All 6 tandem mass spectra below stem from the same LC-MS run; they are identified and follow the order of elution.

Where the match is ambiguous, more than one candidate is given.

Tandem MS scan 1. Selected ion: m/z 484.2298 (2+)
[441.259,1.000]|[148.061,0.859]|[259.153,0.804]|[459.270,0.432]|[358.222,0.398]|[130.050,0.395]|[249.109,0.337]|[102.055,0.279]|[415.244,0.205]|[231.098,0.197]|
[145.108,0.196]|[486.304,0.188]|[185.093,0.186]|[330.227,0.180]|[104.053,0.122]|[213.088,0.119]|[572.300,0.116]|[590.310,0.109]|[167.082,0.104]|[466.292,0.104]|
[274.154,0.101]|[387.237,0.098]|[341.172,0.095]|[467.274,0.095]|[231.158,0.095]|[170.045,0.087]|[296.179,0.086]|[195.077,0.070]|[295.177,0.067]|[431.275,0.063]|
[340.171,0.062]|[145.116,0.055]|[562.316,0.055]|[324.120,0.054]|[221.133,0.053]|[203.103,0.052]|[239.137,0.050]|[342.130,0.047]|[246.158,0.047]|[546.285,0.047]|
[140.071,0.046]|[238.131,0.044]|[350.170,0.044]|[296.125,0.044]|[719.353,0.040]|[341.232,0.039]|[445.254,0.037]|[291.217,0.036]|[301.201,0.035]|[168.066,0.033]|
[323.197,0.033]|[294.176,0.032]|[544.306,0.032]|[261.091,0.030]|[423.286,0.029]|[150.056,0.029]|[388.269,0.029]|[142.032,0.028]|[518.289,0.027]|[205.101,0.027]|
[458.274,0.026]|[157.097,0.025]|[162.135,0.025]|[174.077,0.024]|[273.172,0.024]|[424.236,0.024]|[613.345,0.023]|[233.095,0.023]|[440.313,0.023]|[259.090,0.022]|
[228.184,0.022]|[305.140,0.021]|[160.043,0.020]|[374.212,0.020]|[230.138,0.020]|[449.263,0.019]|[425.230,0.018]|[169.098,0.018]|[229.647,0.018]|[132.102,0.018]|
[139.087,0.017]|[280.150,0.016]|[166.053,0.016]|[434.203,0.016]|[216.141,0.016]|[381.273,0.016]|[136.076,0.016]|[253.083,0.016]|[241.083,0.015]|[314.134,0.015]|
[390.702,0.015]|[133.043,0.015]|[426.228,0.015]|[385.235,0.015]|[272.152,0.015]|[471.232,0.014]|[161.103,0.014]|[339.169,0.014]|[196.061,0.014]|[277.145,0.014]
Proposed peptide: [iTRAQ4plex]-NVTMETE
Conf.: 0.95
Elemental formula: C36[13C]3H66N9[15N]O16S
Theoretical neutral mass: 966.4450 Da
Intensity explained: 63%
Bonds covered: 6 of 6
Order not shown by the fragments: none
Annotation:
102.055 imm(E)
104.053 imm(M)
130.050 y1-H2O
145.108 cleaved tag
148.061 y1
205.101 int. TM-CO
231.098 y2-H2O
231.158 a1
233.095 int. TM
249.109 y2
259.153 b1
261.091 int. ME
330.227 a2
358.222 b2
431.275 a3
441.259 b3-H2O
459.270 b3
562.316 a4
572.300 b4-H2O
590.310 b4
719.353 b5

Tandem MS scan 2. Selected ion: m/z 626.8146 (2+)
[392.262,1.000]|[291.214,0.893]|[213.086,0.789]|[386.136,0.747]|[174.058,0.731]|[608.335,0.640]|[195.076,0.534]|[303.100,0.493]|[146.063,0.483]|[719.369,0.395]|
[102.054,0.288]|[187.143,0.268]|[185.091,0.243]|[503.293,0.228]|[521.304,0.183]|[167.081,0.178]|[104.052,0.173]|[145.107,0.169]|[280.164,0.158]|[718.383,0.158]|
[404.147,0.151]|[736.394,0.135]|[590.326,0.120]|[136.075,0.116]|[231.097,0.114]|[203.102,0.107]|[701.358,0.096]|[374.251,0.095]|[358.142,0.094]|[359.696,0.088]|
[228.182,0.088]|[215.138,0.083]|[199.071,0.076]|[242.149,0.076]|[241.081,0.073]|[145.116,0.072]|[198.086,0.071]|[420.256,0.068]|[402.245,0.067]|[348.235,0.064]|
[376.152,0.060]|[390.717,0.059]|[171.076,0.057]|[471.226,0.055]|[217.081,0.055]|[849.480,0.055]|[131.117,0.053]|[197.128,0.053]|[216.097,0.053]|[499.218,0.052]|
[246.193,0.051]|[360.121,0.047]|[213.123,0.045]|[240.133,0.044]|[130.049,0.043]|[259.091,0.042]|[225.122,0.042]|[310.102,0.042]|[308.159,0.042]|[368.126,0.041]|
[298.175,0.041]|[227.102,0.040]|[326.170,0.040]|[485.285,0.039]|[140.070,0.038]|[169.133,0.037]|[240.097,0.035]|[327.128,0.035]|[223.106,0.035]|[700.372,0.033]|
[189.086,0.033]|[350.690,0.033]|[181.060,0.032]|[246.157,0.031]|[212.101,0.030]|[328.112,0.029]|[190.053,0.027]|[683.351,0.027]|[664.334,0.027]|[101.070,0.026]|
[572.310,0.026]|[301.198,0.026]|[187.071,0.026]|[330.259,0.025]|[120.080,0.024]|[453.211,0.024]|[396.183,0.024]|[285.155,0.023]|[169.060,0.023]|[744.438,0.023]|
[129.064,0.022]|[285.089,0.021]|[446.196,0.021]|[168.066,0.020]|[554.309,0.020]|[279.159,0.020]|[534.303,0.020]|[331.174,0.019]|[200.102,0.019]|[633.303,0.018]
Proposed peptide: [Acetyl]-METLQSETK[iTRAQ4plex]
Conf.: 0.99
Elemental formula: C49[13C]3H89N12[15N]O20S
Theoretical neutral mass: 1251.6139 Da
Intensity explained: 71%
Bonds covered: 8 of 8
Order not shown by the fragments: none
Annotation:
101.070 imm(Q)
102.054 imm(E)
104.052 imm(M)
146.063 a1
174.058 b1
187.143 int. TL-CO
189.086 int. SE-CO
197.128 int. TL-H2O
198.086 int. QS-H2O
199.071 int. SE-H2O
203.102 int. ET-CO
213.086 int. ET-H2O
215.138 int. TL
216.097 int. QS
217.081 int. SE
231.097 int. ET
242.149 int. LQ
285.089 b2-H2O
291.214 y1
303.100 b2
359.696 y5-H2O++
374.251 y2-H2O
376.152 a3
386.136 b3-H2O
392.262 y2
404.147 b3
499.218 b4-H2O
503.293 y3-H2O
521.304 y3
590.326 y4-H2O
608.335 y4
718.383 y5-H2O
719.369 y5-NH3
736.394 y5
849.480 y6

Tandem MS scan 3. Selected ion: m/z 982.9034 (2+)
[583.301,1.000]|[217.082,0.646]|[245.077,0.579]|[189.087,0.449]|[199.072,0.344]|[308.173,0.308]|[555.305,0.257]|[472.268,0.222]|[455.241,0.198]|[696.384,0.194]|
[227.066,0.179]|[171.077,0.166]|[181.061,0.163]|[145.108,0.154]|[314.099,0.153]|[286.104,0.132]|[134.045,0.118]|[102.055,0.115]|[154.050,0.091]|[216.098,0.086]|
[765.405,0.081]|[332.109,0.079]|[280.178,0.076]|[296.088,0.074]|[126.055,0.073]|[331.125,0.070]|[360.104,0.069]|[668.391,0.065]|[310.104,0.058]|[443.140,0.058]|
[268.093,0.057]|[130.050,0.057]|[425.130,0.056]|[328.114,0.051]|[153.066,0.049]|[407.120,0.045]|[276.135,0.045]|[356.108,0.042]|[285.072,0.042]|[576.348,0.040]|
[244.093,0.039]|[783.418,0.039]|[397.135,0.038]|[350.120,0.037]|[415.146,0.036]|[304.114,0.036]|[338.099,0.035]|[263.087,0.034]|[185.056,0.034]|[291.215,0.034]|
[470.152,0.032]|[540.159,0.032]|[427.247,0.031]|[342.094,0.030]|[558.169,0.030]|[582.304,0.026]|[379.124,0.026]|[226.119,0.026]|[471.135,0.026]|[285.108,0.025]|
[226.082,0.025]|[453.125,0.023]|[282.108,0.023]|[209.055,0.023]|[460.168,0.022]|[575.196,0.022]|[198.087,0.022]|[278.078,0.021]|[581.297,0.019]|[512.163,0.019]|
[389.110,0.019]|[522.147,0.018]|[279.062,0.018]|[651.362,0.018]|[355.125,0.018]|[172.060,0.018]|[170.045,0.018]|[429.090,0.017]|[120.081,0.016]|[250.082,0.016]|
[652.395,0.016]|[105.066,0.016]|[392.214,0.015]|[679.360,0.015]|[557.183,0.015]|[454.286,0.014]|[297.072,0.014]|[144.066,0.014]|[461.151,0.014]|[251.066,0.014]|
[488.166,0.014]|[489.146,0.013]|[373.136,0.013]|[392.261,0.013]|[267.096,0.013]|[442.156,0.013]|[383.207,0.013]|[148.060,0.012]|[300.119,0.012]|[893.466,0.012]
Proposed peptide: [iTRAQ4plex]-YFQISQDEDESESED
Conf.: 0.99
Elemental formula: C79[13C]3H117N18[15N]O37
Theoretical neutral mass: 1963.7929 Da
Intensity explained: 48%
Bonds covered: 8 of 14
Order not shown by the fragments: Q6-E12
Annotation:
102.055 imm(E)
120.081 imm(F)
134.045 y1
145.108 cleaved tag
245.077 y2-H2O
263.087 y2
280.178 a1
286.104 int. SES-H2O
304.114 int. SES
308.173 b1
331.125 int. SQD
332.109 y3-H2O
342.094 int. DED-H2O
350.120 y3
355.125 int. QDE-H2O
360.104 int. DED
373.136 int. QDE
427.247 a2
455.241 b2
460.168 int. SQDE
461.151 y4-H2O
488.166 int. QDED
489.146 int. DEDE
555.305 a3
583.301 b3
668.391 a4
679.360 b4-NH3
696.384 b4
765.405 b5-H2O
783.418 b5
893.466 b6-H2O

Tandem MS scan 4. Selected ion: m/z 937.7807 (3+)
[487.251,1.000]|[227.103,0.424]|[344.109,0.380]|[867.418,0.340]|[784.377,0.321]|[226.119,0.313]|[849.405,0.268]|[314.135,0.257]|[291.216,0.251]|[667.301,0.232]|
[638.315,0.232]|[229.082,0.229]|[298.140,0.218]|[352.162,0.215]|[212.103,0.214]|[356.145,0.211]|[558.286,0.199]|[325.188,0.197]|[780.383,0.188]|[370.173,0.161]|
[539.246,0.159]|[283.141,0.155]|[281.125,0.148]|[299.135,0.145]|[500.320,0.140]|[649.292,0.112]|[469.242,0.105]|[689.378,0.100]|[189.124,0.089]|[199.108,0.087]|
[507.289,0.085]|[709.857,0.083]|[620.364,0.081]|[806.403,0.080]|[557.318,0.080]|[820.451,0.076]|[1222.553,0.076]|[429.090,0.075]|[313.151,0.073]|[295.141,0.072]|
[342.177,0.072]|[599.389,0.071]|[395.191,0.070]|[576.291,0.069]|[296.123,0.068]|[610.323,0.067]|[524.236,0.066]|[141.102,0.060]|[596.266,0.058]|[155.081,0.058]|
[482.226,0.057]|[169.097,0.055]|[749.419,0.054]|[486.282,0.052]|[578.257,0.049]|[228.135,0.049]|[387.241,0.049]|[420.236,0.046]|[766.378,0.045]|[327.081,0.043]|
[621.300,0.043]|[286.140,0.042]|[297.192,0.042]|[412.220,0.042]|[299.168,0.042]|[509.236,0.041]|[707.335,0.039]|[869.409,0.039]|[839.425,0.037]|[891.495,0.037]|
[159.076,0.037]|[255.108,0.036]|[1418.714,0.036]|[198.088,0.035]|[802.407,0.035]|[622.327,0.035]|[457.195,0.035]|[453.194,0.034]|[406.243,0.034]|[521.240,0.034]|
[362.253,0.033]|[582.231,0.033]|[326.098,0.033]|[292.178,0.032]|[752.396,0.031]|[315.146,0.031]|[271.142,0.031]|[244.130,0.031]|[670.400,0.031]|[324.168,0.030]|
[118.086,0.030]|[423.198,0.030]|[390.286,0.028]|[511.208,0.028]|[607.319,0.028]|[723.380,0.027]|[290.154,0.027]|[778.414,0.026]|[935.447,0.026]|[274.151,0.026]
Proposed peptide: [iTRAQ4plex]-FQSC[Carbamidomethyl]LSPEEPAPESPQVPEAPGGSAV
Conf.: 0.90
Elemental formula: C119[13C]3H187N30[15N]O43S
Theoretical neutral mass: 2810.3191 Da
Intensity explained: 57%
Bonds covered: 11 of 25
Order not shown by the fragments: S3-C4, P7-E9, P10-V17, P18-E19, P21-S24
Annotation:
118.086 y1
189.124 y2
212.103 int. PGG
226.119 int. APG
283.141 int. APGG
292.178 b1
295.141 int. SPQ-H2O
296.123 int. SPE-H2O
298.140 int. EPA
299.135 int. PGGS
313.151 int. SPQ
314.135 int. SPE
325.188 int. PQV
356.145 int. PEE
370.173 int. PGGSA
395.191 int. EPAP
412.220 int. SPQV
420.236 b2
469.242 y6-H2O
482.226 int. PAPES
487.251 y6
509.236 int. PEAPGG
524.236 int. PEEPA
539.246 int. PESPQ
558.286 y7
638.315 int. PESPQV
649.292 b4-H2O
667.301 b4
766.378 y9-H2O
780.383 b5
784.377 y9
839.425 a6
849.405 b6-H2O
867.418 b6
1222.553 b9

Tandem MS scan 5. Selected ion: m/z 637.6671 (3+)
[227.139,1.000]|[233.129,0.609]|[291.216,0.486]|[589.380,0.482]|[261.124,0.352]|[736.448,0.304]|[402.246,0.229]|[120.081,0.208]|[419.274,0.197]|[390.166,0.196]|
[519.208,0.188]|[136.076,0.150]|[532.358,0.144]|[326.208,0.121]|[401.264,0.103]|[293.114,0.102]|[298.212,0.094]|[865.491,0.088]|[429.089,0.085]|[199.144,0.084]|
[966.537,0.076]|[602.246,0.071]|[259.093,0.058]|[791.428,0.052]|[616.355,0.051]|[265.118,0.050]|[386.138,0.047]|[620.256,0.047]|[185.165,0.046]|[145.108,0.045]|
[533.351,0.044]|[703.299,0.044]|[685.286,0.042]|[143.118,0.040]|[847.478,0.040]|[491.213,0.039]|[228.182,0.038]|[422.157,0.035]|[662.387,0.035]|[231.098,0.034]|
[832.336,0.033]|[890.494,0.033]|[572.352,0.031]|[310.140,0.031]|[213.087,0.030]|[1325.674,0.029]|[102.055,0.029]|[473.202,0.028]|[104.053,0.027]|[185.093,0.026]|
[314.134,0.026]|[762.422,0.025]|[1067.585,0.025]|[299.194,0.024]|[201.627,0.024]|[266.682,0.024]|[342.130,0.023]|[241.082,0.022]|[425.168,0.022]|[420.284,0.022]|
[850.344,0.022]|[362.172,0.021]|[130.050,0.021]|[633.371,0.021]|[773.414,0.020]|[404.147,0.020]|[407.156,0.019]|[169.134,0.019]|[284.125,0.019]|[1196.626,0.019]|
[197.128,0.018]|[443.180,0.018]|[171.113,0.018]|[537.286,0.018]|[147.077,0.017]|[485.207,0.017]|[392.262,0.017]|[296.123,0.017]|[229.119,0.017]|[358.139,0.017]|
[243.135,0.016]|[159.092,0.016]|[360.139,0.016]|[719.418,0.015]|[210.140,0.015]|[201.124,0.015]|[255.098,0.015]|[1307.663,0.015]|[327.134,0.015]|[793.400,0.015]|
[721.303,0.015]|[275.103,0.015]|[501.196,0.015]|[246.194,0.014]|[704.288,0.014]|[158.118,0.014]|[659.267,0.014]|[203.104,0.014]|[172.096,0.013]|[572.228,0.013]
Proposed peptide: [Acetyl]-ALVPYEETTEFGLQK[iTRAQ4plex]
Conf.: 0.99
Elemental formula: C85[13C]3H135N18[15N]O28
Theoretical neutral mass: 1909.9795 Da
Intensity explained: 82%
Bonds covered: 12 of 14
Order not shown by the fragments: A1-L2, P4-Y5
Annotation:
102.055 imm(E)
120.081 imm(F)
136.076 imm(Y)
143.118 int. GL-CO
145.108 cleaved tag
169.134 int. VP-CO
171.113 int. GL
185.093 int. TT-H2O
197.128 int. VP
199.144 a2
201.627 y2-NH3++
203.104 int. TT
210.140 y2++
213.087 int. ET-H2O
227.139 b2
231.098 int. ET
233.129 int. PY-CO
241.082 int. EE-H2O
259.093 int. EE
261.124 int. PY
265.118 int. YE-CO
266.682 y3++
275.103 int. YE-H2O
291.216 y1
293.114 int. YE
298.212 a3
326.208 b3
342.130 int. EET-H2O
360.139 int. EET
390.166 int. PYE
401.264 y2-H2O
402.246 y2-NH3
404.147 int. YEE-H2O
419.274 y2
422.157 int. YEE
519.208 int. PYEE
532.358 y3
572.352 y4-NH3
589.380 y4
620.256 int. PYEET
719.418 y5-NH3
721.303 int. PYEETT
736.448 y5
793.400 y12++
847.478 y6-H2O
865.491 y6
966.537 y7
1067.585 y8
1196.626 y9
1307.663 y10-H2O
1325.674 y10

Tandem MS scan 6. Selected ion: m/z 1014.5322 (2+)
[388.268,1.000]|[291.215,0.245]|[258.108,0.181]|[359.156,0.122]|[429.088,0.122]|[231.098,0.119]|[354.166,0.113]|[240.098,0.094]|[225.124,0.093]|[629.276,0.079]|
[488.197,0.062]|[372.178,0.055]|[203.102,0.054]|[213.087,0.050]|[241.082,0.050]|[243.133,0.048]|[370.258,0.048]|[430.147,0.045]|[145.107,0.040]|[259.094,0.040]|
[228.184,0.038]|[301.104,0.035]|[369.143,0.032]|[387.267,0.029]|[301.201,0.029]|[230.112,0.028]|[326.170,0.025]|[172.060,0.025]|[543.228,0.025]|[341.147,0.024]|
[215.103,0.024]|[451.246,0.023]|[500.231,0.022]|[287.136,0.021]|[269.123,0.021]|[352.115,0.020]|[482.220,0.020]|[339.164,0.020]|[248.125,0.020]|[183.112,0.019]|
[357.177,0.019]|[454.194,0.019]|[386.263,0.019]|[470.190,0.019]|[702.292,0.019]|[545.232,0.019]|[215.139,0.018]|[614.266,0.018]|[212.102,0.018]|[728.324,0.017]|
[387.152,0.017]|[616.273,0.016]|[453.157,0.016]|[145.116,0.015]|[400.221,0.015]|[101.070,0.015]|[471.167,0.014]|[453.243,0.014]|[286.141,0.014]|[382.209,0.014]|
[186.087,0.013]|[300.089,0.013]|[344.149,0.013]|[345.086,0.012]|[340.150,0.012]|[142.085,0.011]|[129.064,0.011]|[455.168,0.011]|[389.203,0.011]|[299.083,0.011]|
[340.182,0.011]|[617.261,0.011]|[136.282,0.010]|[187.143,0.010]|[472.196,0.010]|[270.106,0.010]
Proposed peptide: [Acetyl]-VTEQEVDAIGQTLVDPK[iTRAQ4plex]
Conf.: 0.90
Elemental formula: C85[13C]3H146N21[15N]O32
Theoretical neutral mass: 2027.0545 Da
Intensity explained: 74%
Bonds covered: 7 of 16
Order not shown by the fragments: V6-D15
Annotation:
101.070 imm(Q)
142.085 b1
145.107 cleaved tag
186.087 int. GQ
203.102 int. TE-CO
212.102 int. QT-H2O
213.087 int. DP
215.103 int. VD
215.139 a2
225.124 b2-H2O
230.112 int. QT
231.098 int. TE
240.098 int. EQ-H2O
243.133 b2
258.108 int. EQ
269.123 int. GQT-H2O
286.141 int. VDA
287.136 int. GQT
291.215 y1
339.164 int. QEV-H2O
341.147 int. TEQ-H2O
354.166 b3-H2O
357.177 int. QEV
359.156 int. TEQ
370.258 y2-H2O
372.178 b3
387.152 int. EQE
388.268 y2
400.221 int. IGQT
482.220 b4-H2O
488.197 int. TEQE
500.231 b4
629.276 b5

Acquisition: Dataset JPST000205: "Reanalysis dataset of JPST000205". The analysed material came from Homo sapiens. iTRAQ 4-plex labelled peptides from HCT116 clones, SCX fractionation, reversed-phase LC-MS/MS on LTQ Orbitrap Velos with HCD (and CID) fragmentation. Conditions of this sample: strain: HCT116; material: cells; health: colorectal cancer; itraq mix: metastatic clone (116, 117) vs non-metastatic parent clone (114, 115). Digestion: trypsin. Note that the instrument was LTQ Orbitrap Velos.